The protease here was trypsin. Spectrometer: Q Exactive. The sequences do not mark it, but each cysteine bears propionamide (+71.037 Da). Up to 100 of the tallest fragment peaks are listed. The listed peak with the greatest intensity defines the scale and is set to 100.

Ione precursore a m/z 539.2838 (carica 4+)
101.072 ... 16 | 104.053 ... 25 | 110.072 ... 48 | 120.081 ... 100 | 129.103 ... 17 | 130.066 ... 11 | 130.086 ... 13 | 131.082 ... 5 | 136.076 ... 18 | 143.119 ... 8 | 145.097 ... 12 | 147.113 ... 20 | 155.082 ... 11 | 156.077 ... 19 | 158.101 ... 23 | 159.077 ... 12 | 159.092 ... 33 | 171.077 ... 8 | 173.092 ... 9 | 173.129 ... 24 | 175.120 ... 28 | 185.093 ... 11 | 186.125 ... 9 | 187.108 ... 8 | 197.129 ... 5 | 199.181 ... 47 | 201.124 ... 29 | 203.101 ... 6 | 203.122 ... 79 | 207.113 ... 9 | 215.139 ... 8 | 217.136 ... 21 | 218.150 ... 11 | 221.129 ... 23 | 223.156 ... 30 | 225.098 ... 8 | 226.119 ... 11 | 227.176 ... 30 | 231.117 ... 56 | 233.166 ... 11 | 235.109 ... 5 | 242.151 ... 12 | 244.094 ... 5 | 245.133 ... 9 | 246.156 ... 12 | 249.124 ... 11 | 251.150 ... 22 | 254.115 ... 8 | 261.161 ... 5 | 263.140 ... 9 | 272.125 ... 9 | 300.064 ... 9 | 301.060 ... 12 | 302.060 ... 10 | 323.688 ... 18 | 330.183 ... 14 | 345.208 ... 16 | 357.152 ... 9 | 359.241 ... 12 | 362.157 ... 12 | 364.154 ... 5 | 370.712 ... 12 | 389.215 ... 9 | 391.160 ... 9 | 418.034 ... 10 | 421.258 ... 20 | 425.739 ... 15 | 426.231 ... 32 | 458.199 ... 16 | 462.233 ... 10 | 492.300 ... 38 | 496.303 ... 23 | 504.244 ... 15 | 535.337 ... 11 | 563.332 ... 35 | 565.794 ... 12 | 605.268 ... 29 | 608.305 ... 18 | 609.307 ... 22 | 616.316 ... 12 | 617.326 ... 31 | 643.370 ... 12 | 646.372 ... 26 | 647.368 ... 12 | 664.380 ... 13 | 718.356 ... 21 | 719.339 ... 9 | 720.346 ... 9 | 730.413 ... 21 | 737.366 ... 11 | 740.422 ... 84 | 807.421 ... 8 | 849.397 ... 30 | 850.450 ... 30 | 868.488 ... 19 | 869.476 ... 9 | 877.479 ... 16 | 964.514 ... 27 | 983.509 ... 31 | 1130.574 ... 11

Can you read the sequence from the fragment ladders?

The neutral mass calculated from the precursor m/z 539.2838 and charge 4+ is 2153.106 Da.

Stepping through the y ions from the C-terminus, beginning from water plus a proton (19.018):
y1 175.120: +156.102 = R
y2 246.156: +71.036 = A
y3 359.241: +113.085 = L/I
y4 496.303: +137.062 = H
y5 643.370: +147.067 = F
y6 740.422: +97.052 = P
y7 868.488: +128.066 = Q
y8 983.509: +115.021 = D
y9 1130.574: +147.065 = F
What is left from the last y ion to MH+: 1023.54 = unidentified residues

From the N-terminus, the b series, with one proton (1.007) as its origin:
b2 251.150: +250.143 = a gap that fits H + L/I (order open)
b4 421.258: +170.108 = a gap that fits A + V, or G + L/I (order open)
b5 492.300: +71.042 = A
b6 563.332: +71.032 = A
b7 664.380: +101.048 = T

b 664.380 plus y 1130.574 differs from the neutral mass plus two protons by 360.17 = unidentified residues

Combined: <gap 250.143><gap 170.108>AAT<gap 360.17>FDQPFHLAR. These steps give only the mass of each gap. Mass does not tell L from I, so L stands for either.

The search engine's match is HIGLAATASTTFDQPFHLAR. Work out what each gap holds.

250.143 Da is HI, whose residues add up to 250.143.
170.108 Da is GL, whose residues add up to 170.106.
360.17 Da is ASTT, whose residues add up to 360.164.
Whole peptide: calculated 2153.102 Da, measured 2153.106.

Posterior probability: 99%
Interpreted peaks:
- 101.072: immonium Q
- 110.072: immonium H
- 120.081: immonium F
- 175.120: y1
- 223.156: a2
- 242.151: internal GLA
- 246.156: y2
- 251.150: b2
- 323.688: b7-H2O++
- 359.241: y3
- 364.154: internal TFD
- 370.712: y6++
- 391.160: internal FDQ
- 421.258: b4
- 426.231: y7-NH3++
- 492.300: b5
- 496.303: y4
- 535.337: a6
- 563.332: b6
- 565.794: y9++
- 616.316: y10++
- 643.370: y5
- 646.372: b7-H2O
- 664.380: b7
- 737.366: y13-NH3++
- 740.422: y6
- 868.488: y7
- 983.509: y8
- 1130.574: y9